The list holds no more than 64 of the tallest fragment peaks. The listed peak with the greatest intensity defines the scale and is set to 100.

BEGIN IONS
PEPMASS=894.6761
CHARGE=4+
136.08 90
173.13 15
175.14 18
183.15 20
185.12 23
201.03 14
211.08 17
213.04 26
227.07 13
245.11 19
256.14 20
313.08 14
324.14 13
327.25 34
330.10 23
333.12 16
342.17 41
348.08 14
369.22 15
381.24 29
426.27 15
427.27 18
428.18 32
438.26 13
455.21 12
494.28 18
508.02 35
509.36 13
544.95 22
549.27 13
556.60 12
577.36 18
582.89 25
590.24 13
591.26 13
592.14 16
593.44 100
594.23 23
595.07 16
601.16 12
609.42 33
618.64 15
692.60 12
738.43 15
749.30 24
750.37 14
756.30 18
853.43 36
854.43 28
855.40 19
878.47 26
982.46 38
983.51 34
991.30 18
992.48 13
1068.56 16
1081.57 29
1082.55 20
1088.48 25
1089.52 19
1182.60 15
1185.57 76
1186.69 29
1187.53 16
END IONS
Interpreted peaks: no assignments
Top hit: unidentified
Neutral mass: 3574.675 Da

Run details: Organism of origin: Mus musculus. Which instrument? Orbitrap Fusion Lumos. MS2 resolution: low (0.5 m/z tolerance).